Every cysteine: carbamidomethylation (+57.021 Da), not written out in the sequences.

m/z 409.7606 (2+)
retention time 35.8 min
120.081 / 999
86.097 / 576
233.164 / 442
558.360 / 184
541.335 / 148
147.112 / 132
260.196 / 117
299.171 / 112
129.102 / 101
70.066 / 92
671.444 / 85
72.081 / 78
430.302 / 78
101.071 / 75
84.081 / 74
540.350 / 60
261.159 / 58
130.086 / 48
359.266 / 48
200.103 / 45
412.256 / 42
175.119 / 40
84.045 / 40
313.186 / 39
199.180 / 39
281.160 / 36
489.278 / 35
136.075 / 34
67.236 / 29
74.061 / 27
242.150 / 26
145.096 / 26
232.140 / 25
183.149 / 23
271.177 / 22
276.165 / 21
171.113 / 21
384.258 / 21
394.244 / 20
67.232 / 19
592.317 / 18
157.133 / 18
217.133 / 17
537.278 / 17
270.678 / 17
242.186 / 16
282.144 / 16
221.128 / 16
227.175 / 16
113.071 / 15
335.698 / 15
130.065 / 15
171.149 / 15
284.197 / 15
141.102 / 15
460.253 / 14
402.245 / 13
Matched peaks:
147.112 → y1
260.196 → y2
359.266 → y3
430.302 → y4
558.360 → y5
671.444 → y6
261.159 → b2
460.253 → b4
129.102 → y1-H2O
130.086 → y1-NH3
242.186 → y2-H2O
541.335 → y5-NH3
233.164 → a2
171.113 → internal AV
200.103 → internal QA
242.150 → internal LQ
284.197 → internal AVL
299.171 → internal QAV
313.186 → internal LQA
412.256 → internal LQAV
72.081 → immonium V
84.045 → immonium Q-NH3
84.081 → immonium K-NH3
86.097 → immonium L/I
101.071 → immonium Q
120.081 → immonium F
Top candidate: FLQAVLK [secure]
Modified residues: none; Calculated monoisotopic mass: 817.5062 Da; Explained intensity: 82%; Bonds covered: 6 of 6; Species: Toxoplasma gondii; Measured neutral mass: 817.507 Da; Residues the ladder does not order: none

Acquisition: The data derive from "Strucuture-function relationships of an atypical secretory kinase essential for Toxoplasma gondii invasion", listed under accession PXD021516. Sample from Toxoplasma gondii GT1. Proteolysis: trypsin. Spectrometer: Q Exactive Plus.